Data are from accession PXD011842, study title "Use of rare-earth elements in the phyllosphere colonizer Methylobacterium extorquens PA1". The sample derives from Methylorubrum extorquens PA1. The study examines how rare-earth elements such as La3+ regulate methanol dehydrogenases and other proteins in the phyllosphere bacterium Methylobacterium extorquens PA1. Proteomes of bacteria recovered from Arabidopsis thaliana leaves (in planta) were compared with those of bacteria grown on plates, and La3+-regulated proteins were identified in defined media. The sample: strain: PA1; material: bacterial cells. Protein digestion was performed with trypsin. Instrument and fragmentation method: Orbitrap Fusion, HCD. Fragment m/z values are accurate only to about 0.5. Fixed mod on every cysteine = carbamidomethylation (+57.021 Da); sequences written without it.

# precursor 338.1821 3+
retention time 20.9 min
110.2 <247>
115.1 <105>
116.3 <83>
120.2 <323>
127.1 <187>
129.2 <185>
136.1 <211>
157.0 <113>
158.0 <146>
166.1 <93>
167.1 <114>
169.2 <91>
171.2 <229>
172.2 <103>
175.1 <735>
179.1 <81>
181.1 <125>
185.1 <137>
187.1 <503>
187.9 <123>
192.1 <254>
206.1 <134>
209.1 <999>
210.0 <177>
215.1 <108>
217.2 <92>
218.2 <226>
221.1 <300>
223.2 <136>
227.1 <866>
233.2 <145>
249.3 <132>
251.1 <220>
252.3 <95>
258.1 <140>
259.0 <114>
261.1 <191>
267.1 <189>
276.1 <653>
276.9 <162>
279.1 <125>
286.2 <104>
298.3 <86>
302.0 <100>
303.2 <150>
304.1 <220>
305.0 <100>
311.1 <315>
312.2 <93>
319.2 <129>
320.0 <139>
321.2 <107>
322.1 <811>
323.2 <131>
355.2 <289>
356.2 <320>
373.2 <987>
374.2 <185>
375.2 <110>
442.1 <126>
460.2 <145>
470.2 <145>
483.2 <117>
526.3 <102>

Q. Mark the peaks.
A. y1 175.1; y2 276.1; y3 373.2; y3^2 187.1; b2 209.1; b3 322.1; y2-H2O 258.1; y3-H2O 355.2; a2 181.1; immonium F 120.2; y3 M+1 374.2

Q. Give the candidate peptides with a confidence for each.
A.
1. AHLFGNPTR	0.98

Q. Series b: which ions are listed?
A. b2 and b3.

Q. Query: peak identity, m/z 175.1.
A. The peak at m/z 175.1 comes from y1, that is, the last residue (R), charge 1+.

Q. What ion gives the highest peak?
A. The m/z 209.1 peak is b2, meaning the first 2 residues (AH), charge 1+.